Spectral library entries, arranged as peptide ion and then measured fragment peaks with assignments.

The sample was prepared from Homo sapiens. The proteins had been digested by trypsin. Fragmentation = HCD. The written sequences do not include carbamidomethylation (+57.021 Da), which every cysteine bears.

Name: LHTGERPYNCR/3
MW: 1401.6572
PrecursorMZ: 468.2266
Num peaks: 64
102.06 15 imm E
104.05 27
110.07 522 imm H
112.09 19 imm R-NH3
129.07 16
129.10 11
138.07 13
146.06 19
166.06 123
175.12 34 y1
178.13 33
210.67 39
223.16 74 a2
234.12 91
239.11 31 int HT
240.10 25
247.13 31
251.15 292 b2
258.10 33
275.13 65
290.51 13
291.14 13
311.12 19
331.21 11
333.52 51
352.20 19 b3
357.21 16
394.17 40
405.55 13
412.18 17
417.20 23
417.45 22
419.19 14
424.53 371
430.53 343 y10³⁺
433.21 29 y6²⁺
444.22 11 int TGER
446.76 36
450.88 15
454.21 19
456.55 33
461.55 17
462.22 233 prec-H2O³⁺
502.30 13
510.25 43
526.05 11
526.24 162 y8²⁺
549.24 12
554.75 22
555.93 16
557.31 12
559.24 12
567.76 96 y9-H2O²⁺
576.76 999 y9²⁺
581.76 86
636.29 35 y10-H2O²⁺
638.30 16
645.29 102 y10²⁺
650.29 12
688.40 32
709.31 69 y5
736.34 16
764.87 12
823.37 13
Est. probability: 0.99